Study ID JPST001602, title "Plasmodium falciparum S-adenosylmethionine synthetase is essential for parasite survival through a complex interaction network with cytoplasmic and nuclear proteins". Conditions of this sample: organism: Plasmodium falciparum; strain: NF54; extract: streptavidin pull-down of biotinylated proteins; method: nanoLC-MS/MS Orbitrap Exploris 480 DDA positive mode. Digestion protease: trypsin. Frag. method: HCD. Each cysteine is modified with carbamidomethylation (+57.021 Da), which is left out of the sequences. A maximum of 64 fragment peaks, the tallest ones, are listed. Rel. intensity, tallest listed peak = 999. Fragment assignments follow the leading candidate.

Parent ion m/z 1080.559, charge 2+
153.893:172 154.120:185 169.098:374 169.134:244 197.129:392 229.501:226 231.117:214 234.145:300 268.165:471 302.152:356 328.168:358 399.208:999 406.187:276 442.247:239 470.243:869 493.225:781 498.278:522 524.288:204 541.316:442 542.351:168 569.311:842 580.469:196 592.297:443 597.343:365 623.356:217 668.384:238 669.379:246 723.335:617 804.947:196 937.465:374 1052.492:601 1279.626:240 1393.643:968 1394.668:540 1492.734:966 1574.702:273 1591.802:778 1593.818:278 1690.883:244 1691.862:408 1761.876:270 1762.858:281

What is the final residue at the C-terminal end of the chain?
That is lysine (K).

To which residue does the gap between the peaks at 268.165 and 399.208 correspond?
The distance between the peaks is 131.043, which fits the residue mass of methionine (M), 131.040.

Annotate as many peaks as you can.
234.145 (y2 +SK); 493.225 (y5 +SGD); 592.297 (y6 +V); 723.335 (y7 +M); 937.465 (y9 +TL); 1052.492 (y10 +D); 1279.626 (y12 +NI); 1492.734 (y14 +VN); 1591.802 (y15 +V); 1690.883 (y16 +V); 169.098 (b2 +AP); 268.165 (b3 +V); 399.208 (b4 +M); 470.243 (b5 +A); 569.311 (b6 +V); 668.384 (b7 +V); 442.247 (a5); 541.316 (a6); 169.134 (int PV-CO); 197.129 (int PV); 231.117 (int VM); 302.152 (int VMA); 328.168 (int PVM); 498.278 (int PVMAV); 597.343 (int PVMAVV)

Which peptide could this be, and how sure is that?
APVMAVVVNNIDTLMVSGDSK
Match confidence: 99%
Could also be: none close

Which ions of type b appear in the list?
b2, b3, b4, b5, b6 and b7.

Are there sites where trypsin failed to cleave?
No site was missed.